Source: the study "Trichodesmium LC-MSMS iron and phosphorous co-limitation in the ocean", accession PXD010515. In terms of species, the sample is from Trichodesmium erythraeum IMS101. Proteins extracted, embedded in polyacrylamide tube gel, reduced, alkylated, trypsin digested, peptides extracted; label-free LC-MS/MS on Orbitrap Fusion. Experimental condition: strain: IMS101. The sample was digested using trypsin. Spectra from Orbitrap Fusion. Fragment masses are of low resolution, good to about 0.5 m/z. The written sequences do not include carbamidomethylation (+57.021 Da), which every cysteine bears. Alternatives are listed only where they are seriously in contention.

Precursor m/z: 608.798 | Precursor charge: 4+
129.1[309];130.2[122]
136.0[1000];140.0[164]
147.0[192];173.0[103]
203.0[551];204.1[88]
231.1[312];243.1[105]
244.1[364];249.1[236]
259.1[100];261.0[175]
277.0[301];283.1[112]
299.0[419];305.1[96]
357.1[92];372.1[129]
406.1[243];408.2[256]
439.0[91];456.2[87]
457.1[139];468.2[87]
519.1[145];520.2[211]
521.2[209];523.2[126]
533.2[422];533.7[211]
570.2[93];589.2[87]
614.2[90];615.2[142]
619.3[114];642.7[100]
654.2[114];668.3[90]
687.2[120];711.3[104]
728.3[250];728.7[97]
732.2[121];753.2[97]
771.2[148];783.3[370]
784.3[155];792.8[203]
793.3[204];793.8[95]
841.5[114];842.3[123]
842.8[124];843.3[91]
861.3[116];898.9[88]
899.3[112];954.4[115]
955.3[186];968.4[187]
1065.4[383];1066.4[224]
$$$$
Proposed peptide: TEFEELVKDFEPGKEMAFSAK
Confidence: 0.99
Calculated mass: 2431.1617 Da
Share of listed intensity explained: 33%
From protein: Trigger factor (tig, Q118P4)
Location: 95-115
Organism: Trichodesmium erythraeum
Observed mass: 2431.163 Da
Matched peaks:
- y1, 147.0
- y3, 305.1
- y5, 523.2
- y6, 654.2
- y7, 783.3
- y8^2+, 456.2
- y9, 968.4
- y10, 1065.4
- y10^2+, 533.2
- y13^2+, 728.7
- y14^2+, 793.3
- y15^2+, 842.3
- y16^2+, 899.3
- b2, 231.1
- b16^2+, 955.3
- a2, 203.0
- y7 isotope, 784.3
- y10 isotope, 1066.4